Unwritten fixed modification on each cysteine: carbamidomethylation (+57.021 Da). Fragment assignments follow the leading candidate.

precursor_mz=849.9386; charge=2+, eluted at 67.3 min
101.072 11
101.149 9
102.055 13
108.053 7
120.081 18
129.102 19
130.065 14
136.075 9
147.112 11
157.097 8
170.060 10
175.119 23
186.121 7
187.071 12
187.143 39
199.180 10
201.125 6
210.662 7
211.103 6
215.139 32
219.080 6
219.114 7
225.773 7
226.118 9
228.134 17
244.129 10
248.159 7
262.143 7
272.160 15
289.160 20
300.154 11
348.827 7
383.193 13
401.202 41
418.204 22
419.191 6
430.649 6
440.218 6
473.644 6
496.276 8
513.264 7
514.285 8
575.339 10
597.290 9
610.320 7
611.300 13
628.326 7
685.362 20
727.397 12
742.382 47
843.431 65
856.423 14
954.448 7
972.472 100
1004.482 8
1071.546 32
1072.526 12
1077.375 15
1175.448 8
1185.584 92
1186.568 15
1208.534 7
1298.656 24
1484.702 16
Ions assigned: y1 +R (175.119); y2 +N (289.160); y3 +E (418.204); y6 +PAV (685.362); y7 +G (742.382); y8 +T (843.431); y9 +E (972.472); y10 +V (1071.546); y11 +N (1185.584); y12 +I (1298.656); b2 +TL (215.139); b3 +G (272.160); b4 +E (401.202); b5 +I (514.285); b6 +N (628.326); b7 +V (727.397); b4-H2O (383.193); b5-H2O (496.276); b6-H2O (610.320); b6-NH3 (611.300); a2 (187.143); internal-GE (187.071); internal-GPA (226.118); internal-IN (228.134); internal-LGE (300.154); immonium E (102.055)
Peptide: TLGEINVETGPAVENR (confidence 99%)
Molecular formula: C71H119N21O27 | Mass error: +2.5 ppm | Residues whose order the peaks leave open: T1-L2, P11-V13

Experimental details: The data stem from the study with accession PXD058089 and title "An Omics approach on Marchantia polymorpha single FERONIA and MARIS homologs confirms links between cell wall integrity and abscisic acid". The sample was sourced from Marchantia polymorpha. The sample: run type: fraction series; material: thallus with rhizoids; pooled conditions: Tak-1, Tak-2, Mpfer-1, Mpmri-1; extract: strong cation exchange fractionation; fraction: SCX fraction 5. Proteins were digested with trypsin. Mass spectrometer: Q Exactive Plus. Fragmentation method: HCD.